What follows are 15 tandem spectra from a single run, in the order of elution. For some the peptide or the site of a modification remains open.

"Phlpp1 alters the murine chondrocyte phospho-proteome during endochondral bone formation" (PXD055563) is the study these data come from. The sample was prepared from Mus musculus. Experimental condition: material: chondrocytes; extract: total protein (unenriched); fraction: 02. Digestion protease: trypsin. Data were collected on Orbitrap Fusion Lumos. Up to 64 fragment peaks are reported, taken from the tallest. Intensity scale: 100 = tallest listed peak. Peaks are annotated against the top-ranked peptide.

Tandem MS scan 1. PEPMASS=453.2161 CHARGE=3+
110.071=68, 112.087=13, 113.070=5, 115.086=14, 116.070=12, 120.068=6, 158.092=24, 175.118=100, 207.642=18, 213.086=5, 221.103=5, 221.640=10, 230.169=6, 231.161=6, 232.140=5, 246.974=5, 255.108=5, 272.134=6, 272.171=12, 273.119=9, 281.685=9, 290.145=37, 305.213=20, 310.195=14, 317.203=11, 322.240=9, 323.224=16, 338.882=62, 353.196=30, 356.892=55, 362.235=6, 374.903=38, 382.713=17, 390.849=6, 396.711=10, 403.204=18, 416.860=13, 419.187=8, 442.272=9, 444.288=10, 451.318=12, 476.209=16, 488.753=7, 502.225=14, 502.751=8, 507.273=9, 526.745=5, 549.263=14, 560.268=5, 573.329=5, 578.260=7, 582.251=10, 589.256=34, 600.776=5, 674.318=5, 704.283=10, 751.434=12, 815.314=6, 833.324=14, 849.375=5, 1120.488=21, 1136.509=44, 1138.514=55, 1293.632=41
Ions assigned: R-NH3 immonium = 112.087; y(1)-NH3 = 158.092; y(1) = 175.118; b(1)(2+) = 231.161; y(2)-H2O = 272.134; y(2)-NH3 = 273.119; y(2) = 290.145; intact tag = 305.213; b(3)(2+) = 353.196; b(4)(2+) = 396.711; y(3) = 419.187; y(4)-CH4SO = 502.225; b(2)-NH3 = 573.329; y(5)-CH4SO = 589.256; y(6)-CH4SO = 704.283; y(7)-CH4SO = 833.324
Putative IDs:
- (tmtpro)-REDSM(ox)EDR (confidence 0.95)
Chemical formula: C46[13C]7H89N15[15N]2O22S | Measured neutral mass: 1356.626 Da

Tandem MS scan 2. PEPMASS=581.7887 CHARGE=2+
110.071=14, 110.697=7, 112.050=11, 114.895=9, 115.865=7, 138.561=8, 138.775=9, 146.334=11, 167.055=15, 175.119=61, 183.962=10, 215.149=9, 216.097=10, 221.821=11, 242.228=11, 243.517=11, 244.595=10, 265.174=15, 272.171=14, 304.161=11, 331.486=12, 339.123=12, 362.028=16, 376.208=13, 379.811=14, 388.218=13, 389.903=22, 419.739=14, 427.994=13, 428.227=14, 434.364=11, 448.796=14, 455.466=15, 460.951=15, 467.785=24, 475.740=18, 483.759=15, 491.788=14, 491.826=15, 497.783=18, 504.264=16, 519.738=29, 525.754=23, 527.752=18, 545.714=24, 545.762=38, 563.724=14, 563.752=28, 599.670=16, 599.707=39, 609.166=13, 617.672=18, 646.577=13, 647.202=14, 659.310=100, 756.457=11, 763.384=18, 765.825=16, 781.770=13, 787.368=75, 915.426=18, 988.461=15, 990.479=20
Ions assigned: -
Putative IDs: unidentified
Measured neutral mass: 1161.563 Da

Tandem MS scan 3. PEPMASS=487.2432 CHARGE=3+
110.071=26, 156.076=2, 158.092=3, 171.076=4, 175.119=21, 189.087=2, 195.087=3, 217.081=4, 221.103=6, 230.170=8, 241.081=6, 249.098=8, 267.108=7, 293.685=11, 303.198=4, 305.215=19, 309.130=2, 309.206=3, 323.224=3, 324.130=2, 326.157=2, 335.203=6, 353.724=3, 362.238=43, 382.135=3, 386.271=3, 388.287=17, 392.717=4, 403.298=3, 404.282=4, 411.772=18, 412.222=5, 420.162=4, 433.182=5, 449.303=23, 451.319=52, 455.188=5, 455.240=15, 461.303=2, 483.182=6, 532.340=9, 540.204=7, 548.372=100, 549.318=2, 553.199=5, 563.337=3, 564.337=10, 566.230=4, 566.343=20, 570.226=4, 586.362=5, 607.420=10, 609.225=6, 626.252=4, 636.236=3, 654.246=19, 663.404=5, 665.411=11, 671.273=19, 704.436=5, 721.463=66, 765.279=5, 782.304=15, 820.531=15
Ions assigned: -
Putative IDs: unassigned
Measured neutral mass: 1458.708 Da

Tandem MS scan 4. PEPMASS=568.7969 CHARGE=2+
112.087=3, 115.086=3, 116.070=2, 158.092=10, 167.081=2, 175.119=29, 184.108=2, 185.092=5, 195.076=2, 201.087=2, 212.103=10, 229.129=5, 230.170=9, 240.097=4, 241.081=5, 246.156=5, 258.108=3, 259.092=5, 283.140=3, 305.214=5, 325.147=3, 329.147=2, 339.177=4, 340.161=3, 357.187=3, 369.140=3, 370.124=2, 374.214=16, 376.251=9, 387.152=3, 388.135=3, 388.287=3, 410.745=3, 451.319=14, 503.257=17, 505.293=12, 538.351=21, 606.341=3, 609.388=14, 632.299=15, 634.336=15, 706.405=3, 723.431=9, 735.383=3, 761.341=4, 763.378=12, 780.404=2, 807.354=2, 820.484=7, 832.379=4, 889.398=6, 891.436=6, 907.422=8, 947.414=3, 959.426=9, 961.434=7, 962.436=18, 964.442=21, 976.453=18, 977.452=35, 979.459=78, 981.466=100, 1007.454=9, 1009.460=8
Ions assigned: R-NH3 immonium = 112.087; y(1)-NH3 = 158.092; y(1) = 175.119; y(2)-NH3 = 229.129; y(2) = 246.156; intact tag = 305.214; internal EQA = 329.147; y(3)-NH3 = 357.187; internal EEQ-H2O = 369.140; internal EEE-H2O = 370.124; y(3) = 374.214; b(1) = 376.251; internal EEQ = 387.152; internal EEE = 388.135; y(4) = 503.257; b(2) = 505.293; a(3) = 606.341; y(5) = 632.299; b(3) = 634.336; a(4) = 735.383; y(6) = 761.341; b(4) = 763.378; b(5) = 891.436
Putative IDs:
- (tmtpro)-AEEEQAR (confidence 0.90)
Chemical formula: C40[13C]7H78N12[15N]2O18 | Measured neutral mass: 1135.579 Da

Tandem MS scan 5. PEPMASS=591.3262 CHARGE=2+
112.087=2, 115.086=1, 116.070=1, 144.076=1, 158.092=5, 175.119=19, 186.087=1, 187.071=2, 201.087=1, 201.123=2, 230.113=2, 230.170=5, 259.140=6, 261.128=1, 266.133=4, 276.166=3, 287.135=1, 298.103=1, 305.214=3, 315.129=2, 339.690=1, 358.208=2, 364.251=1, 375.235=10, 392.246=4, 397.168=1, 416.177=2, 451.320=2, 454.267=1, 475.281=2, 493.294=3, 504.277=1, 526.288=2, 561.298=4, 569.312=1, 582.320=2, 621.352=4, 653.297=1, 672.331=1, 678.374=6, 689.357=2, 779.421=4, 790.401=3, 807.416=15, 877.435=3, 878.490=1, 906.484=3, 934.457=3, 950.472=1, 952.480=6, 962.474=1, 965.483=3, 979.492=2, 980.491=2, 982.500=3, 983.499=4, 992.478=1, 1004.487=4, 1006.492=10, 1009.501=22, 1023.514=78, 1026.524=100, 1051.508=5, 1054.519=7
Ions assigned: R-NH3 immonium = 112.087; y(1)-NH3 = 158.092; y(1) = 175.119; y(2)-NH3 = 259.140; y(2) = 276.166; intact tag = 305.214; a(1) = 364.251; b(1) = 392.246; b(2)-H2O = 475.281; b(2) = 493.294; y(5) = 561.298; precursor-H2O(2+) = 582.320; b(3) = 621.352; y(6)-NH3 = 672.331; y(6) = 689.357; y(7) = 790.401; a(6) = 878.490; b(6) = 906.484
Putative IDs:
- (tmtpro)-STQSPTTR (confidence 0.70)
Measured neutral mass: 1180.638 Da

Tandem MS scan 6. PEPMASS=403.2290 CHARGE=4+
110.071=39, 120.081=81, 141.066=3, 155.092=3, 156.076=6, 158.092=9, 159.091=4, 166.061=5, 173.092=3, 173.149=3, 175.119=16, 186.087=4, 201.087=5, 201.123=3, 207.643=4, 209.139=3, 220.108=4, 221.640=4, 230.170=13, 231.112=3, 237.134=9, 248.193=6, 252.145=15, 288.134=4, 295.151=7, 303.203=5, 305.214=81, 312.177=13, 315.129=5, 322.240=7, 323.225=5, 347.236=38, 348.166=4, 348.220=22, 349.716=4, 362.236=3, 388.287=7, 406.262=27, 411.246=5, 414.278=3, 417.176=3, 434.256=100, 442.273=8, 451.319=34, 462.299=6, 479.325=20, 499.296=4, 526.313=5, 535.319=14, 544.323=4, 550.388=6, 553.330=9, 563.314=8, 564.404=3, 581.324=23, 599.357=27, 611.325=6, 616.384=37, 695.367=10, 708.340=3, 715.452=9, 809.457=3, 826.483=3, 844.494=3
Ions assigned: -
Putative IDs: not identified
Measured neutral mass: 1608.887 Da

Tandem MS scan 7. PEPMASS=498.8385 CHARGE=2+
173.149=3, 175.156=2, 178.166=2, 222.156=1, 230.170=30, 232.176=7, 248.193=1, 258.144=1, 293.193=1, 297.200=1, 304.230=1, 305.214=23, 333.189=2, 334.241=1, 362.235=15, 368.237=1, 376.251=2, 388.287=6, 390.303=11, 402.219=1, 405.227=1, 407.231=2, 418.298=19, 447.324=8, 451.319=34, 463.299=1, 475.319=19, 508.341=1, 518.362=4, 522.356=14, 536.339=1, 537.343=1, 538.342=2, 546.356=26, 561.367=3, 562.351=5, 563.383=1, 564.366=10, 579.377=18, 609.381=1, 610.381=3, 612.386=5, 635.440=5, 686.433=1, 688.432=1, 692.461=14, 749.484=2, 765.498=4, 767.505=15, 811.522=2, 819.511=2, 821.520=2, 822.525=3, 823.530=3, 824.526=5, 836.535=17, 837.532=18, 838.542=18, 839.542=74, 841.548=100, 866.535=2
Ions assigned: -
Putative IDs: no confident match
Measured neutral mass: 995.662 Da

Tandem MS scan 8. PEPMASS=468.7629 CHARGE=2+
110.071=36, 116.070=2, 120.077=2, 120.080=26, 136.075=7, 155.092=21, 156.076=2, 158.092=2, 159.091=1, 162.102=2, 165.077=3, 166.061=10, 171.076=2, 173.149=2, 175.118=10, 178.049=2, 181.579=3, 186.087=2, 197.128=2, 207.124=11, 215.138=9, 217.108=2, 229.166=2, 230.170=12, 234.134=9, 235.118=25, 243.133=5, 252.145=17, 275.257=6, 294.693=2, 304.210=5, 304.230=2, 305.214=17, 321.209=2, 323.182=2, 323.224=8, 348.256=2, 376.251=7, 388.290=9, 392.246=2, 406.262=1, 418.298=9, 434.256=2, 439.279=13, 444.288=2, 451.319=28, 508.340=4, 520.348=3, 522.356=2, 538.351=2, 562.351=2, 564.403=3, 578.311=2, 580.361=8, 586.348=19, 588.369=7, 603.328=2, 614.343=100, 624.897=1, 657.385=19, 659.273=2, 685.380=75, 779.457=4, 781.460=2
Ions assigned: -
Putative IDs: none found
Measured neutral mass: 935.511 Da

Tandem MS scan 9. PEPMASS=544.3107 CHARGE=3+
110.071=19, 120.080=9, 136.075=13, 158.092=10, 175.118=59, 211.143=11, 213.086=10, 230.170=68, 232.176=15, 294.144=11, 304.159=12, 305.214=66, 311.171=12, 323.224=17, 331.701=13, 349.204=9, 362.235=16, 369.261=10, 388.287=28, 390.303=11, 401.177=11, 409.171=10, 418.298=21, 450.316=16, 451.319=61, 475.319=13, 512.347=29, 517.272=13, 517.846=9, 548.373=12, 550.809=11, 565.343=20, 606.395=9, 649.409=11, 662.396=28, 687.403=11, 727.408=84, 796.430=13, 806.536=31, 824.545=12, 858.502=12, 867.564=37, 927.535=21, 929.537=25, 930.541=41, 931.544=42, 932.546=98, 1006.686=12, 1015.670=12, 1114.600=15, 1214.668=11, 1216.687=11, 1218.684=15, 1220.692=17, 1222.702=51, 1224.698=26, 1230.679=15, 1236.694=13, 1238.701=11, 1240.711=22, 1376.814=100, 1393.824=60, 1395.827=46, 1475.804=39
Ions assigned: -
Putative IDs: no peptide assigned
Measured neutral mass: 1629.910 Da

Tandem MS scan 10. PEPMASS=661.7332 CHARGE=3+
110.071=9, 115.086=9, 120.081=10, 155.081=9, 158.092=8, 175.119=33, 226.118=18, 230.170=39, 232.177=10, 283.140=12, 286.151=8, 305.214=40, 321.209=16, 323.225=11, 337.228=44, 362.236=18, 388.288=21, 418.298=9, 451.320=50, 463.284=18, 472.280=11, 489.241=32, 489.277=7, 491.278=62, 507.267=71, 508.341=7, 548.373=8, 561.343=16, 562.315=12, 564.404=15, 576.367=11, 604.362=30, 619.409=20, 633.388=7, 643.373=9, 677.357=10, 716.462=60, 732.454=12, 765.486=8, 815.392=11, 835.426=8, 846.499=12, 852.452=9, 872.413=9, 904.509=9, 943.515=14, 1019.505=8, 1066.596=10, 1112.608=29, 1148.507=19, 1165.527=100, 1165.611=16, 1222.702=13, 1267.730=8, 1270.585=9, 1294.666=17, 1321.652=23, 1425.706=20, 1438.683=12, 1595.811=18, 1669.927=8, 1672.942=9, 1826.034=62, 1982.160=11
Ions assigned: intact tag = 305.214; b(1) = 362.236; y(1) = 451.320; y(3) = 619.409; b(3) = 677.357; y(4) = 716.462; b(5) = 835.426; b(6) = 1267.730
Putative IDs:
- (tmtpro)-GWEGTK(tmtpro)PPAK(tmtpro) (confidence 0.85)
Chemical formula: C73[13C]21H150N16[15N]6O23 | Measured neutral mass: 1982.178 Da

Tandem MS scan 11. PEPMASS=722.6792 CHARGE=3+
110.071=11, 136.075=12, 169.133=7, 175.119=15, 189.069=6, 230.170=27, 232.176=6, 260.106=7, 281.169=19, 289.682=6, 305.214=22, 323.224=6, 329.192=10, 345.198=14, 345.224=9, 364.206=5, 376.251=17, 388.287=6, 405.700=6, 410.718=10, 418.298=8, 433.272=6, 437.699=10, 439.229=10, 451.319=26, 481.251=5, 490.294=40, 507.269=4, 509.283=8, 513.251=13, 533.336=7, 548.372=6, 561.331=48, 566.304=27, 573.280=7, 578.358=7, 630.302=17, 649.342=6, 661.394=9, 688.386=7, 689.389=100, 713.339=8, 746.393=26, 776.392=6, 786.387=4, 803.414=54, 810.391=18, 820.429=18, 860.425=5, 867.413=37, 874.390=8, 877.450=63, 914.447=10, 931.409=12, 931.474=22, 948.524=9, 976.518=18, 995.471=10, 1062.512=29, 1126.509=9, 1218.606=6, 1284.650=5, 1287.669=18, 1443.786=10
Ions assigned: y(1) = 175.119; internal MG = 189.069; internal QM = 260.106; intact tag = 305.214; y(3) = 329.192; b(1) = 376.251; y(8)-CH4SO(2+) = 405.700; b(2) = 433.272; y(8)(2+) = 437.699; b(3) = 490.294; y(5)-CH4SO = 509.283; a(4) = 533.336; b(4) = 561.331; y(6)-CH4SO = 566.304; y(5) = 573.280; y(6) = 630.302; a(5) = 661.394; b(5) = 689.389; y(7)-CH4SO = 713.339; y(8)-CH4SO = 810.391; b(6) = 820.429; b(7)-NH3 = 860.425; y(9)-CH4SO = 867.413; y(8) = 874.390; b(7) = 877.450; y(9) = 931.409; a(8) = 948.524; b(8) = 976.518; y(10)-CH4SO = 995.471; y(11)-CH4SO = 1126.509
Putative IDs:
- (tmtpro)-AGGAQMGVMQGPM(ox)GPM(ox)GPR (confidence 0.99)
Chemical formula: C82[13C]7H149N25[15N]2O27S4 | Measured neutral mass: 2165.016 Da

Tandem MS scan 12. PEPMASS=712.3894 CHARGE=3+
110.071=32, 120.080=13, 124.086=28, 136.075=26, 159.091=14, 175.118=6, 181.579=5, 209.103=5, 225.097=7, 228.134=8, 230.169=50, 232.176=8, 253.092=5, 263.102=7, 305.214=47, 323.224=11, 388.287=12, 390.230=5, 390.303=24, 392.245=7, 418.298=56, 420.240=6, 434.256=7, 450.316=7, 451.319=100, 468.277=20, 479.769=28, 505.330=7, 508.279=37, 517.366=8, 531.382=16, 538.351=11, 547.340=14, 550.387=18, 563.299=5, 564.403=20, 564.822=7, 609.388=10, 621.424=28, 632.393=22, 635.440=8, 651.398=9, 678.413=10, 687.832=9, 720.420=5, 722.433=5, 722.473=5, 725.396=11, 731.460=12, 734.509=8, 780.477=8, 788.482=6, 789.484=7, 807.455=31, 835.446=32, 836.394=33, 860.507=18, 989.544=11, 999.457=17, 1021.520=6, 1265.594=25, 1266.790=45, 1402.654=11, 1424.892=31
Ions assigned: Y immonium = 136.075; intact tag = 305.214; a(1) = 390.303; b(1) = 418.298; y(1) = 451.319; b(2) = 517.366; y(2) = 538.351; y(3) = 609.388; b(3) = 632.393; y(4) = 722.473; b(4) = 731.460; b(5) = 860.507; b(6) = 989.544
Putative IDs:
- (tmtpro)-LVDVEEM(ox)NYLASK(tmtpro) (confidence 0.99)
Chemical formula: C82[13C]14H157N17[15N]4O30S | Measured neutral mass: 2134.146 Da

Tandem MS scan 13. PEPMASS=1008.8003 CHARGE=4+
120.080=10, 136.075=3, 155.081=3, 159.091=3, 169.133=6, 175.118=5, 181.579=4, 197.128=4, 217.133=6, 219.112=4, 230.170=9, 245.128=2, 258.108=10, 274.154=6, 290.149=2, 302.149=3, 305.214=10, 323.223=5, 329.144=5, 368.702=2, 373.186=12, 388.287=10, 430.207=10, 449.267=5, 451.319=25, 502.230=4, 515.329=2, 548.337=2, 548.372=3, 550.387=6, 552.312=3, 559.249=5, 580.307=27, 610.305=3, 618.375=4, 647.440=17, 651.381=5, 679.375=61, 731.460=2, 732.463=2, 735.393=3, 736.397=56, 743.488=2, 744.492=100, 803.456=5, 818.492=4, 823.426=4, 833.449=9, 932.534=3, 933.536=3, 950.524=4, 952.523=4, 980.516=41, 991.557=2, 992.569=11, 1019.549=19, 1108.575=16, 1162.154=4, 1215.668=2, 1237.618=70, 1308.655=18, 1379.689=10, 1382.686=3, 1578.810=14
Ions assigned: F immonium = 120.080; internal GP = 155.081; internal PV-CO = 169.133; internal PV = 197.128; internal PF-CO = 217.133; internal AF = 219.112; internal PF = 245.128; internal QE = 258.108; internal AAF = 290.149; internal GPF = 302.149; intact tag = 305.214; internal QEA = 329.144; internal PFQ = 373.186; internal GPFQ = 430.207; b(2) = 449.267; y(1) = 451.319; internal PFQE = 502.230; internal DK(tmtpro) = 548.337; y(2) = 550.387; a(3) = 552.312; b(3) = 580.307; y(3) = 647.440; a(4) = 651.381; b(4) = 679.375; b(5) = 736.397; y(4) = 744.492; b(6) = 833.449; y(21)(3+) = 932.534; a(7) = 952.523; b(7) = 980.516; y(12)(2+) = 991.557; b(8) = 1108.575; b(9) = 1237.618; b(10) = 1308.655; b(11) = 1379.689; b(25)-NH3(2+) = 1578.810
Putative IDs:
- (tmtpro)-GSMVGPFQEAAFALPVSGMDK(tmtpro)PVFTDPPVK(tmtpro) (confidence 0.99)
Chemical formula: C167[13C]21H294N36[15N]6O50S2 | Measured neutral mass: 4031.172 Da

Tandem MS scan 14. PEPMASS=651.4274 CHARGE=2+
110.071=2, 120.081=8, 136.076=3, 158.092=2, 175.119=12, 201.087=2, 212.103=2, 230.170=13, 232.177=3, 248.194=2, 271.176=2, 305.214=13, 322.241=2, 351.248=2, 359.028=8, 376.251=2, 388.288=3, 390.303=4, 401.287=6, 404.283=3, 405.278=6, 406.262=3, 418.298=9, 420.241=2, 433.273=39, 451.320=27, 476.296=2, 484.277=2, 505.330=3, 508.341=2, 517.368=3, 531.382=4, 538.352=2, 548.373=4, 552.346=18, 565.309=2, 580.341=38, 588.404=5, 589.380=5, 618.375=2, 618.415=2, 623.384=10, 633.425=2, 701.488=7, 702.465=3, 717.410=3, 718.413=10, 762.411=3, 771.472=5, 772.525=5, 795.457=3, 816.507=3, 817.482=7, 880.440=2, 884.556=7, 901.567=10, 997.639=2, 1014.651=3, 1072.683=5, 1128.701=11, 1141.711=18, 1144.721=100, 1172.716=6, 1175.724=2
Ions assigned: y(1)-NH3 = 158.092; y(1) = 175.119; y(2)-NH3 = 271.176; intact tag = 305.214; a(1) = 390.303; y(3) = 401.287; b(1) = 418.298; b(2) = 531.382; b(3) = 588.404; b(4) = 701.488; y(7) = 771.472; b(5) = 772.525; y(8) = 884.556; b(6) = 901.567; b(7) = 1014.651
Putative IDs:
- (tmtpro)-LLGLAELLR (confidence 0.99)
Chemical formula: C54[13C]7H109N13[15N]2O15 | Measured neutral mass: 1300.840 Da

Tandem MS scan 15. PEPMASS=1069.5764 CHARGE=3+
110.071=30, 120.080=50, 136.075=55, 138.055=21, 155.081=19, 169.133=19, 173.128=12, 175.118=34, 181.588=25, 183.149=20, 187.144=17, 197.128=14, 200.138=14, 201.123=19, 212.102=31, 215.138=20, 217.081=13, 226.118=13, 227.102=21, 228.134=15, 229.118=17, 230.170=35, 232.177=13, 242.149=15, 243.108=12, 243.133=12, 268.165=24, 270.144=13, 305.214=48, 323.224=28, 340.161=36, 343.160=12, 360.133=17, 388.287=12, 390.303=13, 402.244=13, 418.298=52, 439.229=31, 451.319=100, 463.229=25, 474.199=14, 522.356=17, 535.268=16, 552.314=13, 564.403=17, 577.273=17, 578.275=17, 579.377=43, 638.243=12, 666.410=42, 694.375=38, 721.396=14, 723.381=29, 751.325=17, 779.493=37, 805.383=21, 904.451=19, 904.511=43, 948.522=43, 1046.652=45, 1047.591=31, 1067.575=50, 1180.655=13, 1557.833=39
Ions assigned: -
Putative IDs: unassigned
Measured neutral mass: 3205.707 Da